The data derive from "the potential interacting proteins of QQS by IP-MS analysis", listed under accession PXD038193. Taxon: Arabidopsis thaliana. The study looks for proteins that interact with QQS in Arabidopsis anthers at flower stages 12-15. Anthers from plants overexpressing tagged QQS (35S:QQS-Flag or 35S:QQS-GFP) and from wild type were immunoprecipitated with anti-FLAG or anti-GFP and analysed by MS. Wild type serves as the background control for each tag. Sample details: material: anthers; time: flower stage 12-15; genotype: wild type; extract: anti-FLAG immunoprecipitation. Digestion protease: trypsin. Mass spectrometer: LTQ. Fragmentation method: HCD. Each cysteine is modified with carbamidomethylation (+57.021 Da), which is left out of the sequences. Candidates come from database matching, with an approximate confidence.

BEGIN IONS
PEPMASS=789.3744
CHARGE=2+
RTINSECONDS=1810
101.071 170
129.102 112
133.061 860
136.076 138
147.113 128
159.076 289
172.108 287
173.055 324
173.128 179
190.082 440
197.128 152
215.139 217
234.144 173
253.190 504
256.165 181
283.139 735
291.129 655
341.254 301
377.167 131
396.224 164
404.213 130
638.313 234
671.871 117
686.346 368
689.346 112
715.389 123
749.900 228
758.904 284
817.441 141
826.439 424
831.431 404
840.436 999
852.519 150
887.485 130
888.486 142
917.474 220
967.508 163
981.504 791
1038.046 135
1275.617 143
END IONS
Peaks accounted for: y1+ +K at 147.113, y6+ at 689.346, y11+ at 1275.617, y11++ at 638.313, b2+ +AS at 159.076, y1-H2O+ at 129.102
Putative peptide: ASGSPFENVELENGK
ID confidence: 0.70
Lower-ranked matches: n/a